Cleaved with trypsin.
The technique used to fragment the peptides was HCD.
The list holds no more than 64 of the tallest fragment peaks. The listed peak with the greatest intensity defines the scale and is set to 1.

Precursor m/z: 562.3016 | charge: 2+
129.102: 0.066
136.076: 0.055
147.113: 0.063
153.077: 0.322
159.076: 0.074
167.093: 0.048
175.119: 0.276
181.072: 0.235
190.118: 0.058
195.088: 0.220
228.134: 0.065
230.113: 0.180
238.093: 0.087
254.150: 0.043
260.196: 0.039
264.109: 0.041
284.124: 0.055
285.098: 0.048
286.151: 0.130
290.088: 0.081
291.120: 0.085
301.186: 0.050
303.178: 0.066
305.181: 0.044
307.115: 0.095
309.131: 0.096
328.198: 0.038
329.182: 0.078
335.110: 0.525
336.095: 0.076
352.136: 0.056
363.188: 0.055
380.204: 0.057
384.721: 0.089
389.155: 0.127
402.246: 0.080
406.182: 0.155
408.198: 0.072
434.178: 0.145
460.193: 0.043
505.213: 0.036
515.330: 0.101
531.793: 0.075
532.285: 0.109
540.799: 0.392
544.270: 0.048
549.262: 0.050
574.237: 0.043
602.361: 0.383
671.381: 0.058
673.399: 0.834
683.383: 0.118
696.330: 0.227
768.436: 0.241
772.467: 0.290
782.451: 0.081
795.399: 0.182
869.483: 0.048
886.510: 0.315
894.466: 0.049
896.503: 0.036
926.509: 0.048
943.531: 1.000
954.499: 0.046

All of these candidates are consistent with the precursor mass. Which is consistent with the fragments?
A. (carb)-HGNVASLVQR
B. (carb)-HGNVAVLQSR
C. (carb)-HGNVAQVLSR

The peptide is (carb)-HGNVASLVQR (A).

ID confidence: 99%
Fragment annotation: 943.531 -> y9, 673.399 -> y6, 335.110 -> b3-NH3, 602.361 -> y5, 153.077 -> a1, 886.510 -> y8, 772.467 -> y7, 175.119 -> y1, 181.072 -> b1, 434.178 -> b4-NH3, 286.151 -> y2-NH3, 515.330 -> y4, 238.093 -> b2, 402.246 -> y3, 159.076 -> internal AS, 303.178 -> y2, 228.134 -> internal VQ, 352.136 -> b3, 869.483 -> y8-NH3, 926.509 -> y9-NH3, 328.198 -> y6-H2O 2+, 505.213 -> b5-NH3